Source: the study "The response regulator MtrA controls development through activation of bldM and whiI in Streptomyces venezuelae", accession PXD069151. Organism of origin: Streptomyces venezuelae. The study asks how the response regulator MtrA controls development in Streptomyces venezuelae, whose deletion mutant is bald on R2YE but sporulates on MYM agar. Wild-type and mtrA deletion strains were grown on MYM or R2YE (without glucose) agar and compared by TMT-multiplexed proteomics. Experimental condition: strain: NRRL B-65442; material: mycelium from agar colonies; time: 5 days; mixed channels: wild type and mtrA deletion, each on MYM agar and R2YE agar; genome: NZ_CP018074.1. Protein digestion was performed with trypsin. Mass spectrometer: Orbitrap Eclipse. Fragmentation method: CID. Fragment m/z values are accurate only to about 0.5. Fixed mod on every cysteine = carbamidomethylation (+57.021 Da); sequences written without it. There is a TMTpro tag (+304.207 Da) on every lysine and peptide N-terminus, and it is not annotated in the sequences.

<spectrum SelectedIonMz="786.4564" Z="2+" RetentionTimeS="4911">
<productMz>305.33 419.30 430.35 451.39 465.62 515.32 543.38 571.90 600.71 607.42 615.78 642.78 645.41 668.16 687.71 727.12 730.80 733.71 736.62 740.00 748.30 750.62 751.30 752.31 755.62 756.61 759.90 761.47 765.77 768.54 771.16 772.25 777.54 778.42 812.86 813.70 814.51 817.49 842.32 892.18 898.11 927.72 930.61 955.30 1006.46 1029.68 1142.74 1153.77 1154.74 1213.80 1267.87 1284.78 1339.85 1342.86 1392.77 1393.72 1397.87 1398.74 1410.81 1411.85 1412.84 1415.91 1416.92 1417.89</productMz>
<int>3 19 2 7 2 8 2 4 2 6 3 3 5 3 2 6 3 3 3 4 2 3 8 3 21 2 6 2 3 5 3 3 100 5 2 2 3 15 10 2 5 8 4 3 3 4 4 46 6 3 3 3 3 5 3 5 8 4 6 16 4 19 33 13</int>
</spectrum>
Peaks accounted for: 430.35 is y4; 543.38 is y5 +L; 755.62 is y7 +IV; 927.72 is y9 +GD; 1153.77 is y11 +PE; 419.30 is b1 +N; 645.41 is b3 +PE; 817.49 is b5 +GD; 930.61 is b6 +I; 1029.68 is b7 +V; 1142.74 is b8 +L; 1213.80 is b9 +A; 1284.78 is b10 +A; 1397.87 is b11 +L; 777.54 is precursor-H2O 2+; 756.61 is y7 M+1; 1154.74 is y11 M+1; 1398.74 is b11 M+1
Top hit: NPEGDIVLAALR
Match confidence: near certain, 99%
Molecular formula: C63[13C]7H119N17[15N]2O21; Calculated mass: 1570.9003 Da; Precursor neutral mass: 1570.898 Da